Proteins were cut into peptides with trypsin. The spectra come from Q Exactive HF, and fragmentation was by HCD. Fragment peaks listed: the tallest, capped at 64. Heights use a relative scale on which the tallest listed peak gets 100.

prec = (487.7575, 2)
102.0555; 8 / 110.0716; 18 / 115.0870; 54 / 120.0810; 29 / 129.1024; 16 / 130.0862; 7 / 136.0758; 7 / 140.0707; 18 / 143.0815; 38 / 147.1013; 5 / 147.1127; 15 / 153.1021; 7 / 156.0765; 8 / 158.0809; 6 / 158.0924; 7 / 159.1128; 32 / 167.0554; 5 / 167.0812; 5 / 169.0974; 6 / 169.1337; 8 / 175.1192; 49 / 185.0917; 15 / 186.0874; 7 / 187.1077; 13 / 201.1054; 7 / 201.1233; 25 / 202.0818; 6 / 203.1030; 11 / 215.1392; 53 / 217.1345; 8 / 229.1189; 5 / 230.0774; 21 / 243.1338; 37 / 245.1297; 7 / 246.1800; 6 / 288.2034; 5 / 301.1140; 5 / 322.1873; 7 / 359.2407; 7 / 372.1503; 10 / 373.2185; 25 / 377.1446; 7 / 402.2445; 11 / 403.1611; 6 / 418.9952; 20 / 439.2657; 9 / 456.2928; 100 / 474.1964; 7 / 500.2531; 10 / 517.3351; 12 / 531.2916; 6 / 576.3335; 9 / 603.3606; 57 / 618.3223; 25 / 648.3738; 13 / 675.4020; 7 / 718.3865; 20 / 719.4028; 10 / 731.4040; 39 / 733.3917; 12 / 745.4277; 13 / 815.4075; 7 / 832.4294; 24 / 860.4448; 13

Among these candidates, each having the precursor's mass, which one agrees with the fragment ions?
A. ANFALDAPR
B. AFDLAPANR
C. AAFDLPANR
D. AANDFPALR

Candidate D.

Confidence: 0.99
Peaks accounted for: [(175.1192, "y1"), (288.2034, "y2"), (359.2407, "y3"), (456.2928, "y4"), (603.3606, "y5"), (718.3865, "y6"), (832.4294, "y7"), (143.0815, "b2"), (372.1503, "b4"), (158.0924, "y1-NH3"), (439.2657, "y4-NH3"), (815.4075, "y7-NH3"), (115.0870, "a2"), (301.1140, "internal AND"), (377.1446, "internal NDF"), (474.1964, "internal NDFP"), (120.0810, "imm. F")]